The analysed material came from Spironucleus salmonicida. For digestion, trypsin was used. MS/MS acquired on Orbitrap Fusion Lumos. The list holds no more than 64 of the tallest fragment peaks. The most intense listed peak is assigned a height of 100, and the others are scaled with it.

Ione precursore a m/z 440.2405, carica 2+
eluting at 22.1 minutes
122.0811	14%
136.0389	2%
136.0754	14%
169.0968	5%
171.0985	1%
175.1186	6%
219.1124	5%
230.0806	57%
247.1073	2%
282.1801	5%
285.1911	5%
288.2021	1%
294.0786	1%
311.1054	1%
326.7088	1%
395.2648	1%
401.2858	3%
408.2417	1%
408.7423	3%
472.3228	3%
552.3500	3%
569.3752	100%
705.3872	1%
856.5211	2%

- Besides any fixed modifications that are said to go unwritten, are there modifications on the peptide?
  The answer is yes: oxidation on M2.

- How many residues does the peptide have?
  Its length is 7 residues.

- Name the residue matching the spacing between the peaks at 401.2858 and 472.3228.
  The observed gap, 71.0370, agrees with the residue mass of alanine (A), 71.0371.

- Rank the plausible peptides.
  YM(ox)PAILR - 0.99

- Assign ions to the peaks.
  imm Y	136.0754
PA internal	169.0968
y1	175.1186
b2-64	247.1073
PAI internal	282.1801
y5^2+	285.1911
y2	288.2021
b2	311.1054
PAIL internal	395.2648
y3	401.2858
precursor-64^2+	408.2417
y4	472.3228
y5-17	552.3500
y5	569.3752

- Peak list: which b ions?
  b2.